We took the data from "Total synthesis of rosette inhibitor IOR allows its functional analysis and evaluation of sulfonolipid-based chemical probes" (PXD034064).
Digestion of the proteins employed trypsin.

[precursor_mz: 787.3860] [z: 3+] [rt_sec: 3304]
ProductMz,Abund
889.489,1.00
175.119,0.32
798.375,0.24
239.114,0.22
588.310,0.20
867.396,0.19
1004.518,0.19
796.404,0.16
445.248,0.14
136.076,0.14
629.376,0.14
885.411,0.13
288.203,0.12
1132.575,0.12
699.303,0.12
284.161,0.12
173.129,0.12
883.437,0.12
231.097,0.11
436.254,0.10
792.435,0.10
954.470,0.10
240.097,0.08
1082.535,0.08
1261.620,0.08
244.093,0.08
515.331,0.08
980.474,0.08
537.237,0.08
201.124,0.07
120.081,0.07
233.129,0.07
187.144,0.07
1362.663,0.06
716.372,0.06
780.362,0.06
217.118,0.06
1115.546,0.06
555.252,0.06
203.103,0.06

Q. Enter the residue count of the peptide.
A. The peptide is 21 residues long.

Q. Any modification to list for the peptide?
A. Nope.

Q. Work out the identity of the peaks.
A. 175.119 y1 | 288.203 y2 | 515.331 y4 | 629.376 y5 | 792.435 y6 | 889.489 y7 | 445.248 y7++ | 1004.518 y8 | 1132.575 y9 | 1261.620 y10 | 1362.663 y11 | 239.114 b2 | 555.252 b5 | 699.303 b7 | 798.375 b8 | 885.411 b9 | 1115.546 y9-NH3 | 537.237 b5-H2O | 780.362 b8-H2O | 867.396 b9-H2O | 980.474 b10-H2O | 173.129 SL-CO internal | 201.124 SL internal | 203.103 TE-CO internal | 231.097 TE internal | 244.093 QD internal | 136.076 imm Y

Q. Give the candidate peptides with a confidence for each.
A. THSQTSGVSLTEQDPYNNIIR
Estimated probability: 99%

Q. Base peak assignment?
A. m/z: 889.489 | Ion: y7 | Description: the last 7 residues (PYNNIIR), charge 1+

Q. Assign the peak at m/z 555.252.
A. You are looking at b5 at m/z 555.252, which corresponds to the first 5 residues (THSQT), charge 1+.

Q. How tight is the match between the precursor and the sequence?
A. The calculated value is m/z 787.3874, and the resulting error is -1.8 ppm.